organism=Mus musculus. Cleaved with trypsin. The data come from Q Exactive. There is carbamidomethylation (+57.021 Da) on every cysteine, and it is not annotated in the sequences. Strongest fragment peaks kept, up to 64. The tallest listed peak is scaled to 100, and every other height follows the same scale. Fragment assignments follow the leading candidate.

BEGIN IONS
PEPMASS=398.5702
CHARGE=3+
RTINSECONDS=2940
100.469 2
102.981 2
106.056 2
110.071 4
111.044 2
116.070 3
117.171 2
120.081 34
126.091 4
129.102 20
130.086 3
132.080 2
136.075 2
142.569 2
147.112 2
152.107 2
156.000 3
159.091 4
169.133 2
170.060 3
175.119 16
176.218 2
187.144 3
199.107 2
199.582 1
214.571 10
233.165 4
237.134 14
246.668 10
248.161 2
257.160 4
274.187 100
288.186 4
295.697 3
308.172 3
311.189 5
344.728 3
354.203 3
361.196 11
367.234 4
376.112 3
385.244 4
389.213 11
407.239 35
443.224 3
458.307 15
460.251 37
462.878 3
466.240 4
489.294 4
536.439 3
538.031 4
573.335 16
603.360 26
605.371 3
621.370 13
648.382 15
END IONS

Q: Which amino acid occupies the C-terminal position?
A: Arginine, R.

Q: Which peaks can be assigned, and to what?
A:
y(1) +R 175.12
y(2) +V 274.19
y(3) +D 389.21
y(4) +A 460.25
y(5) +I 573.34
b(2) +VH 237.13
b(3) +K[Acetyl] 407.24
b(5) +LT 621.37
b(5)²⁺ 311.19
y(2)-NH3 257.16
y(4)-NH3 443.22
b(5)-H2O 603.36
internal HK[Acetyl] 308.17
internal K[Acetyl]LT-H2O 367.23
internal K[Acetyl]LT 385.24
immonium H 110.07
immonium K(ac)-NH3 126.09

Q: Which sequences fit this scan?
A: VHK[Acetyl]LTIADVR [confident, 99%]

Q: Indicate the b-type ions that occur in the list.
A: b2, b3 and b5.

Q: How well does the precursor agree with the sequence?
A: Taking 398.5715 as the calculated m/z, the error equals -3.4 ppm.

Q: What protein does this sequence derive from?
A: Titin (Ttn, A2ASS6), residues 9686 to 9695.